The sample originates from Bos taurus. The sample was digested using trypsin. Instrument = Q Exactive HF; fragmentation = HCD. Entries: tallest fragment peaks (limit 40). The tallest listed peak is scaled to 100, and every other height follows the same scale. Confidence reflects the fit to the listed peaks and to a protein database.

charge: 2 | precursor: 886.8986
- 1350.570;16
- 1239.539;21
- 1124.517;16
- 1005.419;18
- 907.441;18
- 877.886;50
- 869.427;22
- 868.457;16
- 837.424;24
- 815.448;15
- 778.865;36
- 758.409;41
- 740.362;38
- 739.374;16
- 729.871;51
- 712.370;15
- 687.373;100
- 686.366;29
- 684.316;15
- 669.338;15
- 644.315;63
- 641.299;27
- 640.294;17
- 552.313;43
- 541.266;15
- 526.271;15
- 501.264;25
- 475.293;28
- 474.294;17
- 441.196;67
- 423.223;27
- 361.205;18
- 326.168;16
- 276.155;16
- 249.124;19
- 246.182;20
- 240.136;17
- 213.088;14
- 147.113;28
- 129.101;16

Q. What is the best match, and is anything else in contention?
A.
#1 EFEKDKDDDEVFEK, firm

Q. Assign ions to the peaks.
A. y1-H2O (129.101), y1 (147.113), a2 (249.124), y2 (276.155), y3 (423.223), y7 2+ (441.196), int EKDK (501.264), y11 2+ (684.316), precursor-H2O 2+ (877.886), y9 (1124.517), y10 (1239.539), b11 (1350.570)